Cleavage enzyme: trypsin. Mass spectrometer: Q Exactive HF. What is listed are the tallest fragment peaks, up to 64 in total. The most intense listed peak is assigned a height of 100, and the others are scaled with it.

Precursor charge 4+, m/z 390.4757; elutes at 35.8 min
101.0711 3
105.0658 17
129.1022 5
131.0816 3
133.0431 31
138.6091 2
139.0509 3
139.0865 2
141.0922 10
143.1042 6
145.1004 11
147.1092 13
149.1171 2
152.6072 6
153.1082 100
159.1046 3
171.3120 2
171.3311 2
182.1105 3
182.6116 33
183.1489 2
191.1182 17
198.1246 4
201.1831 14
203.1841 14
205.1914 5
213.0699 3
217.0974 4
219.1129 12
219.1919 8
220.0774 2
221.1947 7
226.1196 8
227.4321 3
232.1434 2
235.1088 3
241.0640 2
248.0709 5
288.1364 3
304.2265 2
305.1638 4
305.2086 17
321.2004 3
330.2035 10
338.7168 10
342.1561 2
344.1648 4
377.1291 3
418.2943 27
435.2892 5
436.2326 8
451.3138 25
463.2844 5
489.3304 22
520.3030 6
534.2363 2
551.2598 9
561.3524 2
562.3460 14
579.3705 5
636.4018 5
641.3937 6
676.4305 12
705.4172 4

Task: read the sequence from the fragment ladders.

Charge 4+ and m/z 390.4757 put the neutral mass of the precursor at 1557.874 Da.

y ladder (C-terminus first), start = water + proton (19.018):
y1 451.3138: +432.2960 = K(+304.21)
y2 579.3705: +128.0567 = Q
y3 676.4305: +97.0600 = P
The gap from the last y ion to the whole peptide (MH+) is 882.45, which corresponds to an unread stretch

Start at 1.007 (a proton) and follow the b series from the N-terminus:
b1 418.2943: +417.2870 = L/I with the terminal +304.21
b2 489.3304: +71.0361 = A
b3 636.4018: +147.0714 = F

From b 636.4018, y 676.4305 and the neutral mass: 247.06 = possibly C(+57.02) + S

From these steps alone: [iTRAQ8plex]-LAF(247.06 Da)PQK[iTRAQ8plex]. L is written for L/I.

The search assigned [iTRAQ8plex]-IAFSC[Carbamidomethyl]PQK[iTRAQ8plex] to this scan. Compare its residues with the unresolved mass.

SC[Carbamidomethyl] accounts for the 247.06 gap (calc. 247.063).
Peptide mass: 1557.880 Da (calculated).

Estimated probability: 99%
Matched peaks: 101.0711 imm. Q; 133.0431 imm. C(cam); 305.2086 tag ion; 330.2035 y(3)-NH3++; 338.7168 y(3)++; 418.2943 b(1); 451.3138 y(1); 489.3304 b(2); 562.3460 y(2)-NH3; 579.3705 y(2); 636.4018 b(3); 676.4305 y(3); 705.4172 b(4)-H2O